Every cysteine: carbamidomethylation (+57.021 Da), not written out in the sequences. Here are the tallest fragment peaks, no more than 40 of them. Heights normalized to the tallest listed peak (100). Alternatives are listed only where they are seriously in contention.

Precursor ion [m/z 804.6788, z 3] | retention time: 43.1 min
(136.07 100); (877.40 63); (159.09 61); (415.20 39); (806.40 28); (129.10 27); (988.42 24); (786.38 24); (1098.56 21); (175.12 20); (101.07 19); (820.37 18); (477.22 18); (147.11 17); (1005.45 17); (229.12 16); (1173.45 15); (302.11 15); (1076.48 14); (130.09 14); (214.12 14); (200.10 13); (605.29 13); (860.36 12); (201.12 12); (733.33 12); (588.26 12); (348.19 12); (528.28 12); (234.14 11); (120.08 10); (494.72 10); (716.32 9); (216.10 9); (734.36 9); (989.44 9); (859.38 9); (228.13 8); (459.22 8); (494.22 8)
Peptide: IDWLDDEGNDYAQGSQQENSK, 99%
Modified residues: none; Molecular formula: C100H146N28O42; Error: -0.2 ppm; Share of listed intensity explained: 82%; Backbone bonds with an ion: 14 of 20; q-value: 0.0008; Observed mass: 2411.015 Da; Residues whose order the peaks leave open: I1-D2, D5-D10
Labelled peaks: 147.11: y(1)+ +K, 234.14: y(2)+ +S, 348.19: y(3)+ +N, 477.22: y(4)+ +E, 605.29: y(5)+ +Q, 733.33: y(6)+ +Q, 820.37: y(7)+ +S, 877.40: y(8)+ +G, 1005.45: y(9)+ +Q, 1076.48: y(10)+ +A, 229.12: b(2)+ +ID, 415.20: b(3)+ +W, 528.28: b(4)+ +L, 1173.45: b(10)+, 129.10: y(1)-H2O+, 130.09: y(1)-NH3+, 459.22: y(4)-H2O+, 588.26: y(5)-NH3+, 716.32: y(6)-NH3+, 859.38: y(8)-H2O+, 860.36: y(8)-NH3+, 988.42: y(9)-NH3+, 494.22: y(9)-H2O++, 494.72: y(9)-NH3++, 201.12: a(2)+, 200.10: int. AQ, 216.10: int. SQ, 302.11: int. DW, 101.07: imm. Q, 136.07: imm. Y, 159.09: imm. W

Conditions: Proteolysis was carried out with trypsin. Data were collected on Q Exactive HF-X.